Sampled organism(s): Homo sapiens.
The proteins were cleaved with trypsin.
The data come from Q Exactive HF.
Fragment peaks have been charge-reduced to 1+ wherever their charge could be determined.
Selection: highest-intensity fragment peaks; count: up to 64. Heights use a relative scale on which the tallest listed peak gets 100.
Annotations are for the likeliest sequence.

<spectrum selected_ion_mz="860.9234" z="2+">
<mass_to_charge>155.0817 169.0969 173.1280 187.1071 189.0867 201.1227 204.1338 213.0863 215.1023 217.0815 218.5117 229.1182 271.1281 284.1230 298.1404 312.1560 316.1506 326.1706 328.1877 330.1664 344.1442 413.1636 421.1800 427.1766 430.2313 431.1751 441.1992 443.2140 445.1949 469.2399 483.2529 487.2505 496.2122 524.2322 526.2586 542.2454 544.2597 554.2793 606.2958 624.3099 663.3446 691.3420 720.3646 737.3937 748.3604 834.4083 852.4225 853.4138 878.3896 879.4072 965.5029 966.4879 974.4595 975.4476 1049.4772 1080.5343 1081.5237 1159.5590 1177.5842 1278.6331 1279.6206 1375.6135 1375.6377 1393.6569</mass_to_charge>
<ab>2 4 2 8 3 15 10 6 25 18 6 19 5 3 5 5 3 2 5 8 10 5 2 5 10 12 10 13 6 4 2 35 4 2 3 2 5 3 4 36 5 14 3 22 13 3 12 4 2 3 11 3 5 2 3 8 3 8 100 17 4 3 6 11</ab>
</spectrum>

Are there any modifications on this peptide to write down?
No, none to report.

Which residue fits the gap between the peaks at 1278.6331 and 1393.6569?
Gap 115.0238: aspartate (D), residue mass 115.0269.

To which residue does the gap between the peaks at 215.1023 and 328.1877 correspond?
Here the gap is 113.0854, a match for leucine or isoleucine (L/I) with its residue mass of 113.0841.

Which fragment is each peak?
204.1338  y2
430.2313  y4
487.2505  y5
624.3099  y6
737.3937  y7
852.4225  y8
965.5029  y9
483.2529  y9^2
1080.5343  y10
1177.5842  y11
1278.6331  y12
1393.6569  y13
215.1023  b2
328.1877  b3
443.2140  b4
544.2597  b5
316.1506  y3-17
469.2399  y5-18
606.2958  y6-18
720.3646  y7-17
834.4083  y8-18
1375.6377  y13-18
187.1071  a2
155.0817  internal-GP
189.0867  internal-DT-28
201.1227  internal-DI-28
213.0863  internal-PD
217.0815  internal-DT
229.1182  internal-DI
284.1230  internal-GPE
312.1560  internal-IDT-18
326.1706  internal-PDI
330.1664  internal-IDT
344.1442  internal-DID
421.1800  internal-HGPE
441.1992  internal-PDID
445.1949  internal-DIDT
554.2793  internal-PDIDI
691.3420  internal-PDIDIH

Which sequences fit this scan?
VDIDTPDIDIHGPEGK, 0.99